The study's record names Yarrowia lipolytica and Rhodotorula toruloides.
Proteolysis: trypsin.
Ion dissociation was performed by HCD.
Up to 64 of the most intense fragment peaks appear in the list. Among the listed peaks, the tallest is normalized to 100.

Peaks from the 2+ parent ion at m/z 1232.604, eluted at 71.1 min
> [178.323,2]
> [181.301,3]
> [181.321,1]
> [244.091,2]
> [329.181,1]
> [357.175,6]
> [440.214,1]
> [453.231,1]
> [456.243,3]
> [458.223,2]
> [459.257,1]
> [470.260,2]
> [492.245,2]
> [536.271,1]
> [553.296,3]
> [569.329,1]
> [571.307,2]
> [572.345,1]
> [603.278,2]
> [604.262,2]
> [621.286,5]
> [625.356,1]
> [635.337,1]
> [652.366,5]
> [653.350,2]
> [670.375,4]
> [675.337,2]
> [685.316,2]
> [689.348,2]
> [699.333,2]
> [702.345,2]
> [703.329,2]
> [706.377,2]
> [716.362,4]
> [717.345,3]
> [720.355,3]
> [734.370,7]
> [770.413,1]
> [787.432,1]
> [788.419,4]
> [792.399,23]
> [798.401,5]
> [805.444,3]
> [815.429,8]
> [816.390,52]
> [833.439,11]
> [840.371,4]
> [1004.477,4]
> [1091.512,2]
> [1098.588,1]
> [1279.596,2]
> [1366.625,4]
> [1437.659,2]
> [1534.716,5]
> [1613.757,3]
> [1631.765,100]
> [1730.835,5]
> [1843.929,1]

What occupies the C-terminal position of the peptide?
Arginine, i.e. R.

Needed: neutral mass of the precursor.
That works out to 2463.193 Da: (m/z − 1.00728) × 2.

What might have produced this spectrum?
* YTLNELVPPASSTSPDPSQFSAR, probability 99%

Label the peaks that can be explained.
792.399 → y7
1004.477 → y9
1091.512 → y10
1279.596 → y12
1366.625 → y13
1437.659 → y14
1534.716 → y15
1631.765 → y16
816.390 → y16^2
1730.835 → y17
1843.929 → y18
492.245 → b4
621.286 → b5
734.370 → b6
833.439 → b7
1098.588 → b10
1613.757 → y16-18
603.278 → b5-18
604.262 → b5-17
716.362 → b6-18
717.345 → b6-17
815.429 → b7-18
706.377 → a6
805.444 → a7
244.091 → internal-NE
329.181 → internal-TLN
357.175 → internal-LNE
440.214 → internal-PPASS
456.243 → internal-NELV
458.223 → internal-TLNE
470.260 → internal-LNEL